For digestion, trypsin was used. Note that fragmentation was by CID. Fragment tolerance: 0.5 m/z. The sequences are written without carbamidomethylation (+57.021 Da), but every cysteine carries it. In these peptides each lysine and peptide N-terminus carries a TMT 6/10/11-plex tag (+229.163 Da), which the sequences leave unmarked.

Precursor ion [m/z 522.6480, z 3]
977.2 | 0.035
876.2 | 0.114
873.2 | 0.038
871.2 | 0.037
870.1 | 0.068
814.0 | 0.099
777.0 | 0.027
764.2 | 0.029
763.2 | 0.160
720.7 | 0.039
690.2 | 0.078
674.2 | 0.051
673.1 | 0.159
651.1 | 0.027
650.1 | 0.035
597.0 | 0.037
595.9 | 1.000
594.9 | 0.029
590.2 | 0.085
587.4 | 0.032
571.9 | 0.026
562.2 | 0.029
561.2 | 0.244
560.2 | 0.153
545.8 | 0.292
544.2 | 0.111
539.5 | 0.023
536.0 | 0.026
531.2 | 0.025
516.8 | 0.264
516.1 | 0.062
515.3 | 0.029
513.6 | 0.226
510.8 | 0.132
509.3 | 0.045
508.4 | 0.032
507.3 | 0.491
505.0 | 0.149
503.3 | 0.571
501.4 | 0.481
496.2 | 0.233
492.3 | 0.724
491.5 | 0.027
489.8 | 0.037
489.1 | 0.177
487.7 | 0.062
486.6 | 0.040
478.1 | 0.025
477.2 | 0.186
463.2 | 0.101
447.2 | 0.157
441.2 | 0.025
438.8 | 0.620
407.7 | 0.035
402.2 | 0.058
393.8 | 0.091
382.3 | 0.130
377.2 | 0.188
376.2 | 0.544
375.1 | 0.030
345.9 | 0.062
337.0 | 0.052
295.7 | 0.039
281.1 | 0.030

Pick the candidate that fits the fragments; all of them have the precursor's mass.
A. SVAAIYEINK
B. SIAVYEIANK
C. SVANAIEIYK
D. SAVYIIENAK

D
b and y ions matched to peaks: 3 for A, 7 for B, 3 for C and 12 for D.

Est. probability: 99%
Interpreted peaks:
ion	m/z
y1	376.2
y1 13C	377.2
b5²⁺	382.3
y5²⁺	402.2
b6²⁺	438.8
y2	447.2
b7²⁺	503.3
p-H2O³⁺	516.8
y3-NH3	544.2
b8²⁺	560.2
y3	561.2
y3 13C	562.2
y8²⁺	590.2
b9²⁺	595.9
b4	650.1
y4	690.2
b5	763.2
b5 13C	764.2
b6	876.2